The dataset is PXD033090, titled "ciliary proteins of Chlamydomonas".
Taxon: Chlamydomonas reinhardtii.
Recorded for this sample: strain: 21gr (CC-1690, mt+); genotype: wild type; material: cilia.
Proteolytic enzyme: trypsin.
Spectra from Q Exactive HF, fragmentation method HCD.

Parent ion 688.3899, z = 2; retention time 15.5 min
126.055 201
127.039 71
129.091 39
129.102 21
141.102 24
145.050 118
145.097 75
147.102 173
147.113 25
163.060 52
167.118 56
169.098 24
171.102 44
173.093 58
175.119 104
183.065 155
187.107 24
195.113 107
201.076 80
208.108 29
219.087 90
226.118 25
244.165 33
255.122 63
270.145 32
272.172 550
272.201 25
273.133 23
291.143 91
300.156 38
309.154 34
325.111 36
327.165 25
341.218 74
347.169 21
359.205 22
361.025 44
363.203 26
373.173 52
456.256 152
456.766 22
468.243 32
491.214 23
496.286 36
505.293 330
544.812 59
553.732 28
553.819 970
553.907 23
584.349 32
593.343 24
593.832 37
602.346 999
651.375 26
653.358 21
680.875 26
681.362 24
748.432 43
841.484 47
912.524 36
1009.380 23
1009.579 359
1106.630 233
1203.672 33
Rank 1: TAPPPAGTVKPPSR, almost certain
Chemical formula: C61H102N18O18; Precursor mass error: +2.4 ppm; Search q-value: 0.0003; Cleavage: one end was not made by the enzyme; Residues whose order the peaks leave open: T1-A2, G7-V9, P12-S13
Ions assigned:
141.10 → int(AP-CO)
145.10 → a2
167.12 → int(PP-CO)
169.10 → int(AP)
173.09 → b2
175.12 → y1
195.11 → int(PP)
226.12 → int(PAG)
270.15 → b3
327.17 → int(PAGT)
359.21 → y3
363.20 → int(APPP)
456.26 → y4
456.77 → y9 2+
496.29 → y10-H2O 2+
505.29 → y10 2+
544.81 → y11-H2O 2+
553.82 → y11 2+
584.35 → y5
593.34 → y12-H2O 2+
593.83 → y12-NH3 2+
602.35 → y12 2+
841.48 → y8
912.52 → y9
1009.58 → y10
1106.63 → y11